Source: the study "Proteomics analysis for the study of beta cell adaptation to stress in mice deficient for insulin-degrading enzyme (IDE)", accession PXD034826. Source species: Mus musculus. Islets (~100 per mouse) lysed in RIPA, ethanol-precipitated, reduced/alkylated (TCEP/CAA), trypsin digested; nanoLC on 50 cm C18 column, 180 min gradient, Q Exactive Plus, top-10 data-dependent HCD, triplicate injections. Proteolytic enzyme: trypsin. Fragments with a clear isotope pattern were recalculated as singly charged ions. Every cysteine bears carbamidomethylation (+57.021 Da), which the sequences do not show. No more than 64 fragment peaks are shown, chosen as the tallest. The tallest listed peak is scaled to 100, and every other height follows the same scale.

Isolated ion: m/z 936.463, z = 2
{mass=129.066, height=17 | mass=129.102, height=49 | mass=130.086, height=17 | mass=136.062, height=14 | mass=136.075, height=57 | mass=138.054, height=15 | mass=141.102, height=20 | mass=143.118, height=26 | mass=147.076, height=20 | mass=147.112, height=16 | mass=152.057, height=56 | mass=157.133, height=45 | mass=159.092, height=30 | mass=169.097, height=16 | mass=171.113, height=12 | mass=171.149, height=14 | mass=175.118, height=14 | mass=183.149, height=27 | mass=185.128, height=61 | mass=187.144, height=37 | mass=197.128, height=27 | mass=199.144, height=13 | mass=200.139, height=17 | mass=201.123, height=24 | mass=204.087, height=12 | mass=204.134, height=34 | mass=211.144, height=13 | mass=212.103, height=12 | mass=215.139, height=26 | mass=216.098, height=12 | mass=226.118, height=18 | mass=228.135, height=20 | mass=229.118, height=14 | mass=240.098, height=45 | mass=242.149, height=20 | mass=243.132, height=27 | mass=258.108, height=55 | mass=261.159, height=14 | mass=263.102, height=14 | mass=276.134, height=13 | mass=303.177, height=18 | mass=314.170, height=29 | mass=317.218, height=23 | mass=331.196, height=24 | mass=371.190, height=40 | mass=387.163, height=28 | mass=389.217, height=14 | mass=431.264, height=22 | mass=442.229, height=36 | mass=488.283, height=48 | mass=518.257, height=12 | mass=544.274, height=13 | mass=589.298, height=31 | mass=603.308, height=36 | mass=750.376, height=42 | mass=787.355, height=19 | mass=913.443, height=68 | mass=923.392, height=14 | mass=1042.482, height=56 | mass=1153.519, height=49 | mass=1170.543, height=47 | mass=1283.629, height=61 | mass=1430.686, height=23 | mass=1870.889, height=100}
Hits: none found
Observed mass: 1870.911 Da